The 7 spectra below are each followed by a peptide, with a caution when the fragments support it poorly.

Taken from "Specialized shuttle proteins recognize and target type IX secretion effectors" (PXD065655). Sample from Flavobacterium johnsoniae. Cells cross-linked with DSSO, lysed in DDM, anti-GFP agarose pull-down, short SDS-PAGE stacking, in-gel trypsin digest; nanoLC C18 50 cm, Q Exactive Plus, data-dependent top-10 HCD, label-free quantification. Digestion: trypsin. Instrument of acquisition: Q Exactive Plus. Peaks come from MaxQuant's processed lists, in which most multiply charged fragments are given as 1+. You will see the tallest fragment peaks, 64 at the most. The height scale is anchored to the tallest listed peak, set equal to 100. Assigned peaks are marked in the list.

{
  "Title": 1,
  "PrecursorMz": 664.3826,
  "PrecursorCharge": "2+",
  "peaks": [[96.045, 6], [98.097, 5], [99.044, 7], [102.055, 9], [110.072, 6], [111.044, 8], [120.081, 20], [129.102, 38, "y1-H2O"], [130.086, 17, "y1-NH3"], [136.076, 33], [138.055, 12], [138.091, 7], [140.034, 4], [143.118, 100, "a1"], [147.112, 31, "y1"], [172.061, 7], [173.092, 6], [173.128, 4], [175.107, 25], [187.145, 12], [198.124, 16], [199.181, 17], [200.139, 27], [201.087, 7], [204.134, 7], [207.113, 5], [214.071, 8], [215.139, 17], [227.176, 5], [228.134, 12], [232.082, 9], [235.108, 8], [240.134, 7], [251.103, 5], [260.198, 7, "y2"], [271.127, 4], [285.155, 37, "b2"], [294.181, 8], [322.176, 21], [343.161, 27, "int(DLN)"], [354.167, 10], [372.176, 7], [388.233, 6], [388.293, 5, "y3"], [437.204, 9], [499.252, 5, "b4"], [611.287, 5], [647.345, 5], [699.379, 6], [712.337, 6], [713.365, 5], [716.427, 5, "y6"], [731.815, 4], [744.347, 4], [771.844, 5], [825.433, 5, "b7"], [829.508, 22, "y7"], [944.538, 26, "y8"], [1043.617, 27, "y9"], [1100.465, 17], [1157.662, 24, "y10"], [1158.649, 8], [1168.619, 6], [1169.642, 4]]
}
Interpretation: (+57.02)-INVDLNVDKLK
ID confidence: fairly confident

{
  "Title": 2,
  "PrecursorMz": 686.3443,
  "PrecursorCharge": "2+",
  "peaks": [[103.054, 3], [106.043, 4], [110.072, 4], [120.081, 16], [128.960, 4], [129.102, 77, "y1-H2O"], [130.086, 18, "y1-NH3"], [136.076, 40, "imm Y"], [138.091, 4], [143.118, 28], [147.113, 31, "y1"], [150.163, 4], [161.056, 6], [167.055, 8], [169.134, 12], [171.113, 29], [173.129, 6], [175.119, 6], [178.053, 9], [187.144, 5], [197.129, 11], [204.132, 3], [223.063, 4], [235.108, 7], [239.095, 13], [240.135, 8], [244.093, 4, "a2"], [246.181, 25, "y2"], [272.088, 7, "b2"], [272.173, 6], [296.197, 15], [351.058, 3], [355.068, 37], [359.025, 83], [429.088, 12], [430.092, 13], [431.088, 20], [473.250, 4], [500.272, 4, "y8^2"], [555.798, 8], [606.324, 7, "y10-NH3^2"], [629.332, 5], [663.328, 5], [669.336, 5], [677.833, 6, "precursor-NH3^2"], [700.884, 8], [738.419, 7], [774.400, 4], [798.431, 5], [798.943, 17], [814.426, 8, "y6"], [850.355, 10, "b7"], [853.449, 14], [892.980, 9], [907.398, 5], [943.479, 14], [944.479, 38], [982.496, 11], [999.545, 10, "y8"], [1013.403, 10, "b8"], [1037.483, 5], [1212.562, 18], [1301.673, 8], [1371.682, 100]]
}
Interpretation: (+27.99)-DQTGKEYYIVK
ID confidence: leaning
Runners-up: DQT(+27.99)GKEYYIVK - doubtful

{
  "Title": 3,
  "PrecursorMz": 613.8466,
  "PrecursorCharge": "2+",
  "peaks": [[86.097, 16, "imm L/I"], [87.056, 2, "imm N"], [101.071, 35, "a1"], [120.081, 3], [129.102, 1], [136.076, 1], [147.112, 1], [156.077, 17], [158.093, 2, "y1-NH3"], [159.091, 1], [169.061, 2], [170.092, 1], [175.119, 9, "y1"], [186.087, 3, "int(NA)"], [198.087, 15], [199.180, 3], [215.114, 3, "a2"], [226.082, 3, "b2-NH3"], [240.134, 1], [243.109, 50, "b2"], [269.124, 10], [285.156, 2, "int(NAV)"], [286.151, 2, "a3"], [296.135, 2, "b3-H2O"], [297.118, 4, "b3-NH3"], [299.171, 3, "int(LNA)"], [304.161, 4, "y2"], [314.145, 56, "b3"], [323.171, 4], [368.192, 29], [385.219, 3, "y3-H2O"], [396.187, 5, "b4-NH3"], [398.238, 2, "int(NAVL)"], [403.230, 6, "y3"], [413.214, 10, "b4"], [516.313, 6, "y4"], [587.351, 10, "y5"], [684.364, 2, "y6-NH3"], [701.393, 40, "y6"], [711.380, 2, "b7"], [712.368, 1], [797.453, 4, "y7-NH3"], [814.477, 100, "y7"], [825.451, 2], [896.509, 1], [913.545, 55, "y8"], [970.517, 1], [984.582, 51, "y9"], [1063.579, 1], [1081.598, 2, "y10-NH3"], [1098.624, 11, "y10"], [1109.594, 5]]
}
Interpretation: (+57.02)-ANAVLNALVER
ID confidence: leaning

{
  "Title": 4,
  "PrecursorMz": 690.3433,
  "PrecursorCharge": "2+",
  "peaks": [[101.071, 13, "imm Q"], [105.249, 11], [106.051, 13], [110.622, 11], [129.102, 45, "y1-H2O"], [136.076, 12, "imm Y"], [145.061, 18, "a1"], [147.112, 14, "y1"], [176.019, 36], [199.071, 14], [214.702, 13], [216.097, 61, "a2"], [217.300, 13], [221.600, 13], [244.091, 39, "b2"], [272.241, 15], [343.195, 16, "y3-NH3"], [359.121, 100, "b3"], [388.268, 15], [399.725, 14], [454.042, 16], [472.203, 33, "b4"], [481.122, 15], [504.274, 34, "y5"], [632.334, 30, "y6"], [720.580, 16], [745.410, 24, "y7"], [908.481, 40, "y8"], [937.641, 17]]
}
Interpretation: (+57.02)-DADLYIQSGNVK
ID confidence: doubtful
Runners-up: (+57.02)-DADIYIQSGNVK - doubtful; D(+57.02)ADLYIQSGNVK - doubtful

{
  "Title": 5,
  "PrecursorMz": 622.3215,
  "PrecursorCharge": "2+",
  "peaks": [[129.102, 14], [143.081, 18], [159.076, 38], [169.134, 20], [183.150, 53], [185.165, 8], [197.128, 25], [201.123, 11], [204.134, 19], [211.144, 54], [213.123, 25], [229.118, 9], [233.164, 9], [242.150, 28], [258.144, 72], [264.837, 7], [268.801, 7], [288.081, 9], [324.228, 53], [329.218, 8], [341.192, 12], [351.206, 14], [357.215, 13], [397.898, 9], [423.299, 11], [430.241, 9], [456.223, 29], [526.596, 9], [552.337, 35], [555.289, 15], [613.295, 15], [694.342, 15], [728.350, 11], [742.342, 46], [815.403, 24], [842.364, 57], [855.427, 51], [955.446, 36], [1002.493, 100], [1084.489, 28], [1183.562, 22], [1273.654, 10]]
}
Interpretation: none found

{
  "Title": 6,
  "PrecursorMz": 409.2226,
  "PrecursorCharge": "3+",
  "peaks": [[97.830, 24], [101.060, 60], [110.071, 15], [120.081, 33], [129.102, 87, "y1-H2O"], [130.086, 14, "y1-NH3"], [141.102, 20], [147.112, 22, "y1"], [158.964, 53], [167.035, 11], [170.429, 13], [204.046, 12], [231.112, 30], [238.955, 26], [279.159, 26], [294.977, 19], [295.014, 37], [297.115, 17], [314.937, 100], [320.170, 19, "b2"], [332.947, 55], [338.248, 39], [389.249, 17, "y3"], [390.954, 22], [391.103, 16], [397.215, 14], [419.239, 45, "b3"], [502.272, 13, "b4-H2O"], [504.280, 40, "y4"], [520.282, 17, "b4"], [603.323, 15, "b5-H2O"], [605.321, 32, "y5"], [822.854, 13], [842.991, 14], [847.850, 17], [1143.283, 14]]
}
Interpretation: RYVTTTDGK(+57.02)K
ID confidence: leaning
Runners-up: RYVTTTD(+57.02)GKK - doubtful

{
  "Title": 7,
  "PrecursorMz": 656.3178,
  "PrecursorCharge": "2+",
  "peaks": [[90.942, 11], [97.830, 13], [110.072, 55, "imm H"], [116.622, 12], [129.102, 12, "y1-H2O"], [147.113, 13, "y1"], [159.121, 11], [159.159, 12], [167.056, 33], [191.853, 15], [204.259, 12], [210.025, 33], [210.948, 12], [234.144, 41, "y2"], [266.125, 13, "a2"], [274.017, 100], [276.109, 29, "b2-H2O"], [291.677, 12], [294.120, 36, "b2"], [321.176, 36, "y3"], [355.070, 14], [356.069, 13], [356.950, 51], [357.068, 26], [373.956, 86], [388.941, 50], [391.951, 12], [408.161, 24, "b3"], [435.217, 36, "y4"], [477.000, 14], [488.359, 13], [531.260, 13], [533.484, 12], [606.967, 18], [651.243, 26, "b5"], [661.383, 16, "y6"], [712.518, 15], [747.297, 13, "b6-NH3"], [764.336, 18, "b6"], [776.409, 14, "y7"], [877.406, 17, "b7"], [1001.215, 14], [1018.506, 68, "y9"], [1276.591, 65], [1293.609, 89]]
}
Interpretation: (+27.99)-QHNQDLINSSK
ID confidence: fairly confident